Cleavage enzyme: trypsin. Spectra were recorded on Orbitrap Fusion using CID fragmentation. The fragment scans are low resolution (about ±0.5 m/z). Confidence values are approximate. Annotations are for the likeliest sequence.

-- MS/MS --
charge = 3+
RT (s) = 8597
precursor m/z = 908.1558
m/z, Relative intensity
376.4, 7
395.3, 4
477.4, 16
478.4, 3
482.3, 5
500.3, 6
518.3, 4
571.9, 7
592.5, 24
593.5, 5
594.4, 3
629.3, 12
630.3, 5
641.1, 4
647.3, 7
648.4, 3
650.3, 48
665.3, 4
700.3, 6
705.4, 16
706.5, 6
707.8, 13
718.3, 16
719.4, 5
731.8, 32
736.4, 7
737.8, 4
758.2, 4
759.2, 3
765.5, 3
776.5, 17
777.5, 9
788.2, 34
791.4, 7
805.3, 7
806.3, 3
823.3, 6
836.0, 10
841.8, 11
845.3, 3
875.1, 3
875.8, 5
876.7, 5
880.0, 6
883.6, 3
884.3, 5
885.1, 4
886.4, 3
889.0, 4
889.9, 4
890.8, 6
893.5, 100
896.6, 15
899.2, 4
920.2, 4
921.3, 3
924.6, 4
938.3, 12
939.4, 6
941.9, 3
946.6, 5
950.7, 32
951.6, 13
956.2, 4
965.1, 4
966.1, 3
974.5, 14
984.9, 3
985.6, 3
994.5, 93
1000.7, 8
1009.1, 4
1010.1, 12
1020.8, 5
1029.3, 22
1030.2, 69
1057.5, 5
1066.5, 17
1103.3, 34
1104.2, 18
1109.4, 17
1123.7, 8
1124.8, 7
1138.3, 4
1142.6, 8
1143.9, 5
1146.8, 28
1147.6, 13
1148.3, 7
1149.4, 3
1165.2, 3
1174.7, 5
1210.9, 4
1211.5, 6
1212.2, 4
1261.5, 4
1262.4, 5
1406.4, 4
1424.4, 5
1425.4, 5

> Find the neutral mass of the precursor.
The m/z less the proton mass (1.00728), all multiplied by 3, is 2721.446 Da.

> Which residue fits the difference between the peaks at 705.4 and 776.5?
The residue mass of alanine (A) is 71.0, which matches the gap of 71.1.

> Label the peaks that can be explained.
y1 +K(tmt) at 376.4 | y2 +T at 477.4 | y3 +D at 592.5 | y4 +L at 705.4 | y5 +A at 776.5 | y7 +AV at 946.6 | y10++ +RPV at 650.3 | y11++ +Y at 731.8 | y12++ +L at 788.2 | y14++ +PI at 893.5 | y15++ +D at 950.7 | y16++ +S at 994.5 | y18++ +FA at 1103.3 | y19++ +S at 1146.8 | y21+++ +TE at 841.8 | b5 at 518.3 | b6 +F at 665.3 | b7 +A at 736.4 | b8 +S at 823.3 | b9 +D at 938.3 | b18++ at 974.5 | b20++ +AL at 1066.5 | b6-H2O at 647.3 | b7-H2O at 718.3 | y2 isotope at 478.4 | y3 isotope at 593.5 | b6-H2O isotope at 648.4 | y4 isotope at 706.5 | b7-H2O isotope at 719.4 | y5 isotope at 777.5 | b9 isotope at 939.4

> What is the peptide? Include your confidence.
EATESFASDPILYRPVAVALDTK(tmt), very high, 99%

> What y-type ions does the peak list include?
y1, y2, y3, y4, y5, y7, y10, y11, y12, y14, y15, y16, y18, y19 and y21.